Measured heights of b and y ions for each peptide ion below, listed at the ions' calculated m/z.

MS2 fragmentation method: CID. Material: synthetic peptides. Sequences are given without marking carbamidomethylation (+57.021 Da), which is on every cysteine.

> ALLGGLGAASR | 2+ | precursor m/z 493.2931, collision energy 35
175.12 [3] y1
185.13 [17] b2
262.15 [7] y2
298.21 [13] b3
316.18 [1] y7^2
333.19 [14] y3
355.23 [9] b4
401.23 [100] y9^2
404.23 [15] y4
412.26 [15] b5
457.77 [12] y10^2
461.25 [84] y5
525.34 [40] b6
574.33 [13] y6
582.36 [9] b7
631.35 [26] y7
653.40 [15] b8
688.37 [79] y8
724.44 [9] b9
801.46 [49] y9
811.47 [3] b10

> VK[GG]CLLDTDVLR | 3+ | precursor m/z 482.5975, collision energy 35
175.12 [5] y1
288.20 [26] y2
302.18 [22] y5^2
308.17 [13] b4^2
342.21 [31] b2
359.69 [26] y6^2
364.71 [100] b5^2
387.27 [32] y3
416.23 [14] y7^2
422.22 [60] b6^2
472.77 [45] y8^2
502.30 [53] y4
530.26 [32] b8^2
552.79 [12] y9^2
579.79 [14] b9^2
603.35 [32] y5
615.33 [66] b4
636.34 [4] b10^2
673.86 [3] y10^2
718.37 [90] y6
728.41 [37] b5
831.46 [4] y7
843.44 [8] b6

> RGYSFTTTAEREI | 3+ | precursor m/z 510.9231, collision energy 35
309.17 [6] y5^2
356.67 [11] b6^2
359.69 [22] y6^2
410.21 [17] y7^2
417.25 [17] y3
457.72 [22] b8^2
460.74 [17] y8^2
493.24 [94] b9^2
546.29 [89] y4
557.76 [6] b10^2
611.29 [6] b5
617.33 [50] y5
635.81 [28] b11^2
700.33 [100] b12^2
712.34 [11] b6
718.37 [22] y6
813.39 [11] b7

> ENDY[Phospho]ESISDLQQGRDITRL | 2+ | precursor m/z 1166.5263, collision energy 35
359.12 [1] b3
389.25 [8] y3
502.33 [40] y4
543.80 [4] y9^2
600.35 [55] y10^2
602.15 [6] b4
617.36 [9] y5
657.86 [3] y11^2
701.38 [35] y12^2
731.19 [6] b5
757.92 [25] y13^2
773.46 [3] y6
801.43 [46] y14^2
818.22 [3] b6
830.48 [4] y7
865.96 [2] y15^2
915.86 [3] b15^2
931.31 [7] b7
958.54 [13] y8
987.47 [100] y16^2
1018.34 [4] b8
1022.93 [1] b17^2
1044.98 [27] y17^2
1086.60 [14] y9
1100.98 [32] b18^2
1102.01 [15] y18^2
1133.37 [22] b9
1199.69 [31] y10
1314.71 [7] y11
1374.51 [6] b11
1401.74 [5] y12
1502.57 [2] b12
1715.69 [2] b14
1730.90 [1] y15
1830.72 [2] b15

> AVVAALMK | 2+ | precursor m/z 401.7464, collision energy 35
171.11 [36] b2
270.18 [8] b3
278.15 [1] y2
316.69 [7] y6^2
341.22 [3] b4
366.23 [2] y7^2
391.24 [2] y3
462.27 [6] y4
525.34 [2] b6
533.31 [22] y5
632.38 [100] y6
656.38 [2] b7

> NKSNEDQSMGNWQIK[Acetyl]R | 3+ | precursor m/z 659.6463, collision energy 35
229.66 [1] y3^2
243.15 [9] b2
293.69 [4] y4^2
330.18 [3] b3
344.65 [3] b6^2
345.22 [51] y2
386.73 [22] y5^2
408.68 [5] b7^2
443.75 [24] y6^2
444.22 [6] b4
452.19 [10] b8^2
458.31 [81] y3
472.26 [27] y7^2
517.71 [12] b9^2
537.78 [30] y8^2
546.22 [13] b10^2
573.26 [18] b5
581.30 [15] y9^2
586.37 [100] y4
603.25 [46] b11^2
645.32 [15] y10^2
688.29 [23] b6
696.29 [62] b12^2
702.84 [10] y11^2
760.32 [44] b13^2
767.36 [4] y12^2
772.45 [47] y5
816.35 [48] b7
824.38 [6] y13^2
867.90 [23] y14^2
886.49 [22] y6
901.91 [77] b15^2
903.38 [30] b8
931.94 [2] y15^2
943.51 [66] y7
1034.42 [24] b9
1074.55 [11] y8
1091.44 [11] b10
1161.58 [6] y9
1205.49 [12] b11
1391.56 [4] b12